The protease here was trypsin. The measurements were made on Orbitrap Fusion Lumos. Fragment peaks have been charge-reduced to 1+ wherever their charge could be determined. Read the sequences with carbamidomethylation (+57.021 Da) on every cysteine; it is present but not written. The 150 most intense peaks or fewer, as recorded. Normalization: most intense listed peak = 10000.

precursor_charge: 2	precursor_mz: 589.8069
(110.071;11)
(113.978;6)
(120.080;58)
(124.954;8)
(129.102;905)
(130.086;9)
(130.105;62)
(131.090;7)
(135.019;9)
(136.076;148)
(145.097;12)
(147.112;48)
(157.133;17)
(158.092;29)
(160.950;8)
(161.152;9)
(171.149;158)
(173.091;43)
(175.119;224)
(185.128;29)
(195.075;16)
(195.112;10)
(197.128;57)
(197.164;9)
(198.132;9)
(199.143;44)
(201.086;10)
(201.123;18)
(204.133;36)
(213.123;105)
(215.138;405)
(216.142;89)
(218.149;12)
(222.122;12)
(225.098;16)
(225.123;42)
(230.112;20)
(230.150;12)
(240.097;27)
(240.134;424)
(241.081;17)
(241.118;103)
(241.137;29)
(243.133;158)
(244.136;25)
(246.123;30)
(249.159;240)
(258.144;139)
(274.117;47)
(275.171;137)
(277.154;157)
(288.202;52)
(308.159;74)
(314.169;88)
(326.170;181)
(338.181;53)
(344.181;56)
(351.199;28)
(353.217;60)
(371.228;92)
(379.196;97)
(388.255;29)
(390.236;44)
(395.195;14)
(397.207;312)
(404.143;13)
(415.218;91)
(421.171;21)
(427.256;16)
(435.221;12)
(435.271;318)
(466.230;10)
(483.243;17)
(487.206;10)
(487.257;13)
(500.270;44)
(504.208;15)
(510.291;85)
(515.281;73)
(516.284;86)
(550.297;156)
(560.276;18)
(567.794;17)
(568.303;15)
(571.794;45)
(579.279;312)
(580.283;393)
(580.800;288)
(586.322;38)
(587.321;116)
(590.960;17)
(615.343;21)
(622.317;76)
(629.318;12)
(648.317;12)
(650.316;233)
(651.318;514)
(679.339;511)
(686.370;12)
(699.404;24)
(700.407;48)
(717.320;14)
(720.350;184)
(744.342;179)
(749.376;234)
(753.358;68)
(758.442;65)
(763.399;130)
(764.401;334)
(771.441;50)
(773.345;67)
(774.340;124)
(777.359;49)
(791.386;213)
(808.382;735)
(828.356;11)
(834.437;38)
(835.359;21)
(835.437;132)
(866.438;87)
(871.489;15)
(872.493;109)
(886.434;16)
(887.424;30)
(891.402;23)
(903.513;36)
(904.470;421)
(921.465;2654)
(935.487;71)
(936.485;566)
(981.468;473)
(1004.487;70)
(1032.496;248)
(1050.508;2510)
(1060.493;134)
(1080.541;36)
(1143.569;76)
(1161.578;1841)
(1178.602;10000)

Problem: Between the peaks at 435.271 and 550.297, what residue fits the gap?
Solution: The peaks are 115.026 apart, matching aspartate (D) with residue mass 115.027.

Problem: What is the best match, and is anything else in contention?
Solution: KELEEDFIR [secure]

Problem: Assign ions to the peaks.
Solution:
| m/z | ion |
|---|---|
| 120.08 | imm. F |
| 158.09 | y1-NH3 |
| 175.12 | y1 |
| 230.15 | a2 |
| 240.13 | b2-H2O |
| 241.12 | b2-NH3 |
| 241.14 | b2-H2O isotope |
| 258.14 | b2 |
| 288.20 | y2 |
| 353.22 | b3-H2O |
| 371.23 | b3 |
| 435.27 | y3 |
| 483.24 | b4-NH3 |
| 487.21 | internal LEED |
| 500.27 | b4 |
| 550.30 | y4 |
| 580.80 | parent-H2O 2+ |
| 629.32 | b5 |
| 679.34 | y5 |
| 744.34 | b6 |
| 808.38 | y6 |
| 891.40 | b7 |
| 921.47 | y7 |
| 1004.49 | b8 |
| 1032.50 | y8-H2O |
| 1050.51 | y8 |
| 1178.60 | parent |

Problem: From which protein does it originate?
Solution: Coactosin-like protein (Cotl1, Q9CQI6), residues 118 to 126.

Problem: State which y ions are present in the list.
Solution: y1, y2, y3, y4, y5, y6, y7 and y8.

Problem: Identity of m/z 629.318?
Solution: Assignment for m/z 629.318: b5, i.e. the first 5 residues (KELEE), charge 1+.

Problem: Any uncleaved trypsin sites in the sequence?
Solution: Count: 1. Location: after K1.